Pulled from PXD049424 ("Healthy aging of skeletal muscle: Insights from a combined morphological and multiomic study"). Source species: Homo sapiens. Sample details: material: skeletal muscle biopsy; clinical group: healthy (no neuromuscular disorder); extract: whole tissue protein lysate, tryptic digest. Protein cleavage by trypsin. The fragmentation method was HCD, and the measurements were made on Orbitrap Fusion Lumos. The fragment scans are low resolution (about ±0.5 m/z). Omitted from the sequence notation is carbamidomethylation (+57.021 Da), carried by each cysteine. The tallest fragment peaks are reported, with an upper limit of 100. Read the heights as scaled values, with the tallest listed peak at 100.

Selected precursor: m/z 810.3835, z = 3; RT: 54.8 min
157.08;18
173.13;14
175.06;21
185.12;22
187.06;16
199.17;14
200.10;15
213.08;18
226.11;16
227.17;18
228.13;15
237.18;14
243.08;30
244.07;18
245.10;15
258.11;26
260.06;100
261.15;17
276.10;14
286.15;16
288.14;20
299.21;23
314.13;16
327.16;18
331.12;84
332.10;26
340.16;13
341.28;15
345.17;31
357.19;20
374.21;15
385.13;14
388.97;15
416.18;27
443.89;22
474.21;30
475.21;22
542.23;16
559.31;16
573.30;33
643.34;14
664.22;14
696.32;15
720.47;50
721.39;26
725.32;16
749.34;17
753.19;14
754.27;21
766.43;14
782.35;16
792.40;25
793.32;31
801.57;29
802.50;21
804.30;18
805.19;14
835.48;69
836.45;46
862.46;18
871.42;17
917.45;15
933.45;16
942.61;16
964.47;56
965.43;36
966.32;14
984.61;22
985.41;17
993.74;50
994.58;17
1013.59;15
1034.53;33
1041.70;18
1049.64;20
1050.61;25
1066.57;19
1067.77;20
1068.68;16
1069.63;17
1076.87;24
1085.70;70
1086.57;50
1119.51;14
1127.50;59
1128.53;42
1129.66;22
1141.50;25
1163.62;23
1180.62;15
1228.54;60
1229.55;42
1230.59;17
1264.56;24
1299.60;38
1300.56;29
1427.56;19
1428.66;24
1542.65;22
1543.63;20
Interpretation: MQAISNNKDQATYEDFVEGLR (prob. 0.99)
Calculated monoisotopic mass: 2428.1329 Da
Mass error: -1.7 ppm
Intensity explained: 47%
Bonds covered: 16 of 20
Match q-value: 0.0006
Species: Homo sapiens
Neutral mass: 2428.129 Da
Cleavage: one end was not made by the enzyme
Order not fixed by the main ion series: M1-Q2, S5-K8
Assignments: y1-H2O at 157.08; y3²⁺ at 173.13; y1 at 175.06; b2-NH3 at 243.08; b2 at 260.06; y2 at 288.14; b3-NH3 at 314.13; y3-H2O at 327.16; b3 at 331.12; y3 at 345.17; a4 at 416.18; y4 at 474.21; y5 at 573.30; y6 at 720.47; y6 M+1 at 721.39; y7 at 835.48; y7 M+1 at 836.45; y8 at 964.47; y8 M+1 at 965.43; y17²⁺ at 993.74; y19²⁺ at 1085.70; y9 at 1127.50; y9 M+1 at 1128.53; y10 at 1228.54; y10 M+1 at 1229.55; y11 at 1299.60; y11 M+1 at 1300.56; y12 at 1427.56; y13 at 1542.65; y13 M+1 at 1543.63